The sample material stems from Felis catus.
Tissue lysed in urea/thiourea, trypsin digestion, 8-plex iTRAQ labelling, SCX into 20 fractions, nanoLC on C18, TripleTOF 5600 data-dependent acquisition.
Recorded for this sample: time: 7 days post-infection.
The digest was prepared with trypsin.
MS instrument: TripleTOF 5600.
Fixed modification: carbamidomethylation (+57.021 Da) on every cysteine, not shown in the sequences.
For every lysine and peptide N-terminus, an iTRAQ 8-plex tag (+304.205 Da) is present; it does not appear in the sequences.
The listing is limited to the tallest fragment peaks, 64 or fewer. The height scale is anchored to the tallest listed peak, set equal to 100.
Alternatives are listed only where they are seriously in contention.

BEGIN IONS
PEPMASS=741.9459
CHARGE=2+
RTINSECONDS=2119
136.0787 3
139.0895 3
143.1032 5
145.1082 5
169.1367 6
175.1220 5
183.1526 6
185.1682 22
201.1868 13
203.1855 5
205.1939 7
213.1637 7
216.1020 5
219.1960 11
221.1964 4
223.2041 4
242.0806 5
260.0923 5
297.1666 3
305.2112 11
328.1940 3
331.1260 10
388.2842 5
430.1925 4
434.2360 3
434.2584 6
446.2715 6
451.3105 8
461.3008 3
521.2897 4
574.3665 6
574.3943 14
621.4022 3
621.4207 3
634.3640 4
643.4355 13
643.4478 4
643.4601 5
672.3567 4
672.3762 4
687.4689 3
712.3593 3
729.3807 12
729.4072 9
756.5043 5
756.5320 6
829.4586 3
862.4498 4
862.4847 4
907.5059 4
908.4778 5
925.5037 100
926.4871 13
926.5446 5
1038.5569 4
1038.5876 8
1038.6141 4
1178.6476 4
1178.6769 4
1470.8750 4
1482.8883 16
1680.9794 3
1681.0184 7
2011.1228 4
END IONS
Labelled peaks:
ion	m/z
y1	451.31
y3	621.42
b1	434.26
b2	521.29
b3	634.36
b5	862.48
parent	1482.89
whole tag	305.21
Hits: {"ESILDGLK": "45%", "ESLIDGIK": "45%"}
The I/L forms fit the peaks equally well.
Precursor neutral mass: 1481.877 Da